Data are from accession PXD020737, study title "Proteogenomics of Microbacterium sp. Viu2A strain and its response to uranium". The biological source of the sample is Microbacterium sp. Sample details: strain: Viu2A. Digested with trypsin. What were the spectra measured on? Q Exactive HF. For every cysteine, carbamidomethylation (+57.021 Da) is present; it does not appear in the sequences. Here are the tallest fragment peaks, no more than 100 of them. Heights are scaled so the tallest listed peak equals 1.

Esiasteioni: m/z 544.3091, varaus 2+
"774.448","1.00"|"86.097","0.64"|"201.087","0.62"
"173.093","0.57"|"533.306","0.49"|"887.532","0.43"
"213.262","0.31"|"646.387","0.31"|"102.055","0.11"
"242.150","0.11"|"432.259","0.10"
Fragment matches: 432.259 (y4), 533.306 (y5 +T), 646.387 (y6 +L), 774.448 (y8 +GA), 887.532 (y9 +L), 201.087 (b2 +AE), 173.093 (a2), 242.150 (int. LGA), 86.097 (Imm-L/I), 102.055 (Imm-E)
Suggested sequence: AELGALTSLGR (confidence 99%)
Mods: none
Calculated mass: 1086.6033 Da
Backbone bonds with an ion: 5 of 10
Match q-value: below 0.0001
Neutral mass: 1086.604 Da